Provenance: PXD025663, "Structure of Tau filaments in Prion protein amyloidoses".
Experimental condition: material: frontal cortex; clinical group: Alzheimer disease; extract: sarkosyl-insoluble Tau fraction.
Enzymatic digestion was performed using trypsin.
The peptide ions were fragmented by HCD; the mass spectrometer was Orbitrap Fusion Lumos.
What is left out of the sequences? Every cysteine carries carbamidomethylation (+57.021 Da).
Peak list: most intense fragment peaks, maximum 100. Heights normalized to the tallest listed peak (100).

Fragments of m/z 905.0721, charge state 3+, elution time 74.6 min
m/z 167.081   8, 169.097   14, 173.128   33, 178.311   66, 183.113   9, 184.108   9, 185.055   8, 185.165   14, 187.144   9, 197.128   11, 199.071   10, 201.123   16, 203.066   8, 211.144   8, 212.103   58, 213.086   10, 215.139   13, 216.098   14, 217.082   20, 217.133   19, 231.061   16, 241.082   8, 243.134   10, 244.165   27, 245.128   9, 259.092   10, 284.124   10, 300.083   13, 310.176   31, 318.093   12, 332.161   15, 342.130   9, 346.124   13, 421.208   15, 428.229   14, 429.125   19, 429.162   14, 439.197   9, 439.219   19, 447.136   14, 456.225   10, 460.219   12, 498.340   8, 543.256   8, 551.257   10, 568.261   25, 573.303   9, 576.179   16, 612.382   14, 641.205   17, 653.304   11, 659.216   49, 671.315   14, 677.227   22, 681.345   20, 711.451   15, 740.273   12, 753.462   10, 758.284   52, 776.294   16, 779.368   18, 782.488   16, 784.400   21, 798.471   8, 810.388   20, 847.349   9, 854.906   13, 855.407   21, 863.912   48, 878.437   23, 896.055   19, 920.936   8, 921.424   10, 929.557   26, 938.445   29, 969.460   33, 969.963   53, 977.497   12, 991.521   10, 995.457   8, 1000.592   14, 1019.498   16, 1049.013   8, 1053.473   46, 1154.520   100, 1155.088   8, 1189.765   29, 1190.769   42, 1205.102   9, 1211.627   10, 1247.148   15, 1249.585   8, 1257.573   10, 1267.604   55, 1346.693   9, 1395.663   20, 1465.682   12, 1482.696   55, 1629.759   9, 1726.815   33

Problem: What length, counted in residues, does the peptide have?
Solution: Peptide length = 23 residues.

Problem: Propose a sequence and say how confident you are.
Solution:
1) DDSEETVPNPFSQLTDQELEEYK | confident

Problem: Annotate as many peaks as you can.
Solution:
int(TV-CO)	173.128
int(TV-H2O)	183.113
int(PN-CO)	184.108
int(LT-CO)	187.144
int(VP)	197.128
int(SE-H2O)	199.071
int(TV)	201.123
a2	203.066
int(PN)	212.103
int(LT)	215.139
int(SQ)	216.098
int(SE)	217.082
int(PF-CO)	217.133
b2	231.061
int(EE-H2O)	241.082
int(EL)	243.134
int(PF)	245.128
int(EE)	259.092
b3-H2O	300.083
y2	310.176
b3	318.093
int(PFS)	332.161
int(SEE)	346.124
y3-H2O	421.208
b4-H2O	429.125
y3	439.219
b4	447.136
int(PNPF)	456.225
int(PFSQ)	460.219
int(PNPFS)	543.256
y4	568.261
int(PFSQL)	573.303
b5	576.179
b6-H2O	659.216
int(PNPFSQ)	671.315
b6	677.227
y5	681.345
b7-H2O	758.284
b7	776.294
y6	810.388
y14-H2O²⁺	854.906
y14-H2O²⁺ iso1	855.407
y14²⁺	863.912
y15²⁺	920.936
y7-NH3	921.424
y7	938.445
y16²⁺	969.460
y16²⁺ iso1	969.963
y8	1053.473
y9	1154.520
y10-H2O	1249.585
y10	1267.604
y11	1395.663
y12-NH3	1465.682
y12	1482.696
y13	1629.759
y14	1726.815

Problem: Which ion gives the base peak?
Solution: The identity of the m/z 1154.520 peak is y9: the last 9 residues (TDQELEEYK), charge 1+.

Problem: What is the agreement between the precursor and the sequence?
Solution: Error in ppm: +0.7 (calculated m/z 905.0715).

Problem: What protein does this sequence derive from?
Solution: Beta-adducin (ADD2, P35612), residues 547 to 569.